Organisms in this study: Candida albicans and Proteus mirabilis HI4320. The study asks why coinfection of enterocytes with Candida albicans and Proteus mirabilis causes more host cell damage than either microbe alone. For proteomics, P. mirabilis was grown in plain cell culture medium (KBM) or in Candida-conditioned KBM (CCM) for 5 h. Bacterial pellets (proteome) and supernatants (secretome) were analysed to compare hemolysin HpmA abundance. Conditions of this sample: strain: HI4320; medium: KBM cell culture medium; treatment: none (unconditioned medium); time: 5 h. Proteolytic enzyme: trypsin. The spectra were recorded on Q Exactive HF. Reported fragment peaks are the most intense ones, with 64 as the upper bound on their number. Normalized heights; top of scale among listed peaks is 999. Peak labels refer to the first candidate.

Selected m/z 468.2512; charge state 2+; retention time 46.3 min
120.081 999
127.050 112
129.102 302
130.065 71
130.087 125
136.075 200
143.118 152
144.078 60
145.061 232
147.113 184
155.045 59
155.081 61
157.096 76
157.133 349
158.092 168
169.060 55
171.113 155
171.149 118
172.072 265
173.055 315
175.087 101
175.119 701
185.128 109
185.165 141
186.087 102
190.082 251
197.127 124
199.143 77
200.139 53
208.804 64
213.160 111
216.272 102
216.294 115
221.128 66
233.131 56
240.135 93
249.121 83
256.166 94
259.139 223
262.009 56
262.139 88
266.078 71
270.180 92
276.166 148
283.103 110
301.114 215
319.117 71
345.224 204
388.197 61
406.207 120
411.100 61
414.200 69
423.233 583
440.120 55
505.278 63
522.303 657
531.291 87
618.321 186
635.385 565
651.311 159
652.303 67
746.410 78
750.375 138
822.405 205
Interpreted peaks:
- 120.081: F immonium
- 145.061: a2
- 155.045: b2-H2O
- 158.092: y1-NH3
- 173.055: b2
- 175.119: y1
- 185.165: LV-CO internal
- 186.087: GQ internal
- 213.160: LV internal
- 221.128: FT-CO internal
- 249.121: FT internal
- 259.139: y2-NH3
- 276.166: y2
- 283.103: b3-H2O
- 301.114: b3
- 406.207: y3-NH3
- 414.200: b4
- 423.233: y3
- 505.278: y4-NH3
- 522.303: y4
- 635.385: y5
Possible peptides:
1) DGQLVFTR | 99%
Backbone bonds with an ion: 6 of 7
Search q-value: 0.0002
Protein match: Ribonuclease R (rnr, B4F273)
Taxon: Proteus mirabilis
Observed mass: 934.488 Da
Probable second peptide in the scan: LGFSADVAR, 2+, precursor 468.25. Ions: b2 171.113, y3 345.224, y5 531.291, y6 618.321, y8 822.405